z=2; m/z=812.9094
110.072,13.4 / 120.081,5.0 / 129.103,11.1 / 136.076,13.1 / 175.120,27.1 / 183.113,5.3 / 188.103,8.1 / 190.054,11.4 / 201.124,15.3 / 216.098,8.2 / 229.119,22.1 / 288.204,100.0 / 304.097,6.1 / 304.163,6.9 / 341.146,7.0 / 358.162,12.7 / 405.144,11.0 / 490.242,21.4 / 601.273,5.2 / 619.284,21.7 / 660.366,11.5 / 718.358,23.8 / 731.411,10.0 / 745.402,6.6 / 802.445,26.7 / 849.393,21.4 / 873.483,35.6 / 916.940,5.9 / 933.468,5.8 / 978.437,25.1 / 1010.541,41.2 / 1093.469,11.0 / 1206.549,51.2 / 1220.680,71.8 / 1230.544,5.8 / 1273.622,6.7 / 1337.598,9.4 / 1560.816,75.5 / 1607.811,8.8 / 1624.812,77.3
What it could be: {"TPGHPDFAAETAAALR": "likely"}
Measured neutral mass: 1623.804 Da
Ions assigned: [(110.072, "Imm-H"), (120.081, "Imm-F"), (175.120, "y1"), (288.204, "y2"), (490.242, "b5"), (731.411, "y7"), (802.445, "y8"), (873.483, "y9"), (1624.812, "parent")]

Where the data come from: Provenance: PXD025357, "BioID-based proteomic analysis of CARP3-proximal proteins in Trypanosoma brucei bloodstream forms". Taxon: Trypanosoma brucei. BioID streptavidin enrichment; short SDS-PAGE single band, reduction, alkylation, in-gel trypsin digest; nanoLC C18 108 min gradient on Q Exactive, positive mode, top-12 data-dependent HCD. Recorded for this sample: material: cells; time: bloodstream form. The digestion used trypsin. Mass spectrometer used: Q Exactive. Fragments with a clear isotope pattern were recalculated as singly charged ions.